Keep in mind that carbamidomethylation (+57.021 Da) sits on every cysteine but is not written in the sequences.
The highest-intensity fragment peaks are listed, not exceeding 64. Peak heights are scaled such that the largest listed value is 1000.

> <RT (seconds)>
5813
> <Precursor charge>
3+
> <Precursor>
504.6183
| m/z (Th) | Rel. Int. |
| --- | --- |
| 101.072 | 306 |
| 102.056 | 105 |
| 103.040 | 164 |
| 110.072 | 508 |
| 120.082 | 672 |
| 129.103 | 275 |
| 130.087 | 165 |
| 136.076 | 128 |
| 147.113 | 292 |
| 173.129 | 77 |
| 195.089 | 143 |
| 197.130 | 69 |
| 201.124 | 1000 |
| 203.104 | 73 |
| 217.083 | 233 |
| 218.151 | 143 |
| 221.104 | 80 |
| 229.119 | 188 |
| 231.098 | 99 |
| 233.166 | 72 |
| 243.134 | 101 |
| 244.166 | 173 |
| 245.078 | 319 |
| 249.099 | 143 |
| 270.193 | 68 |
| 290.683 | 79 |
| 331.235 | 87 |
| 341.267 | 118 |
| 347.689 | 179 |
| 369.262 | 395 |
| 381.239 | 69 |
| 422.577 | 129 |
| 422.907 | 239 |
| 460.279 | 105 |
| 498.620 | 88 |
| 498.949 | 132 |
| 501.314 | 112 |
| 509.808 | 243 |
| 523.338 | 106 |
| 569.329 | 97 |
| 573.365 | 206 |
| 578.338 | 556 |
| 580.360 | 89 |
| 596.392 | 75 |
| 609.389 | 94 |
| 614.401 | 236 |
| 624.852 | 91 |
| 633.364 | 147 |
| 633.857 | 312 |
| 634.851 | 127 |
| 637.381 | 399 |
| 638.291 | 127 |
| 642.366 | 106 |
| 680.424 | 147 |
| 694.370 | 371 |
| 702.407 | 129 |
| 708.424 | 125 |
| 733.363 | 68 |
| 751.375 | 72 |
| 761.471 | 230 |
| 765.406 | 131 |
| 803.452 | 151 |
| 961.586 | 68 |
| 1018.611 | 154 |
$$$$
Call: DLQHGSLFLRTPK
Match probability: 99%
Chemical formula: C68H110N20O19 | Monoisotopic mass: 1510.8256 Da | Bonds covered: 10 of 12 | Protein: L-lactate dehydrogenase A chain (LDHA, P00338) | Measured neutral mass: 1510.833 Da
Annotated peaks:
147.11,y1
244.17,y2
501.31,y4
614.40,y5
761.47,y6
381.24,y6++
961.59,y8
1018.61,y9
509.81,y9++
578.34,y10++
642.37,y11++
229.12,b2
638.29,b6
751.38,b7
129.10,y1-H2O
130.09,y1-NH3
596.39,y5-H2O
569.33,y10-H2O++
633.36,y11-H2O++
633.86,y11-NH3++
733.36,b7-H2O
201.12,a2
195.09,internal HG
270.19,internal LR
101.07,immonium Q
110.07,immonium H
120.08,immonium F

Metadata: The origin of the sample is Homo sapiens. Recorded for this sample: method: Q Exactive, LC-MS/MS. How were the ions fragmented? By HCD.